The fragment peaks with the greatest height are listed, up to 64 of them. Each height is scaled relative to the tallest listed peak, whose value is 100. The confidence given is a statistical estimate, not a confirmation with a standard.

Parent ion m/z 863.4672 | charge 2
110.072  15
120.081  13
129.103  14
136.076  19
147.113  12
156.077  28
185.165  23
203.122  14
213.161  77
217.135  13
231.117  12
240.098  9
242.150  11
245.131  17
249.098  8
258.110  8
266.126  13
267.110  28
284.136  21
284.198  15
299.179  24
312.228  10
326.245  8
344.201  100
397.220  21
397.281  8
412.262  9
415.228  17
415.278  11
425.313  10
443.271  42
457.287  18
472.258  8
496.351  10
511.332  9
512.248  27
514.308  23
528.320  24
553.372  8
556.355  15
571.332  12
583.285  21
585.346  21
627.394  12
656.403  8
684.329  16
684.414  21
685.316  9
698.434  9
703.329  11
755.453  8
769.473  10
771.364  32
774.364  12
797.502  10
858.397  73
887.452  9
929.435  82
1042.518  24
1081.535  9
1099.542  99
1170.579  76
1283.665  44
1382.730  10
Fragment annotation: y(1) at 156.077; y(2) at 284.136; y(3) at 397.220; y(4) at 512.248; y(5) at 583.285; y(6) at 684.329; y(7) at 771.364; y(8) at 858.397; y(9) at 929.435; y(10) at 1042.518; y(11) at 1099.542; y(12) at 1170.579; y(13) at 1283.665; y(14) at 1382.730; b(2) at 213.161; b(3) at 344.201; b(4) at 443.271; b(5) at 556.355; b(6) at 627.394; b(7) at 684.414; b(8) at 797.502; y(2)-H2O at 266.126; y(2)-NH3 at 267.110; y(11)-H2O at 1081.535; a(2) at 185.165; a(4) at 415.278; int MV-CO at 203.122; int MV at 231.117; int IQ at 242.150; int LM at 245.131; int VLA at 284.198; int LMVL at 457.287; immonium H at 110.072
Best candidate: VLMVLAGLASSTADIQH
Chance of being right: 99%
Mods: none
Error: +3.9 ppm
Bonds covered: 15 of 16
Measured neutral mass: 1724.920 Da
Order not fixed by the main ion series: V1-L2

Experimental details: The sample material stems from Homo sapiens. Fragmentation used: HCD.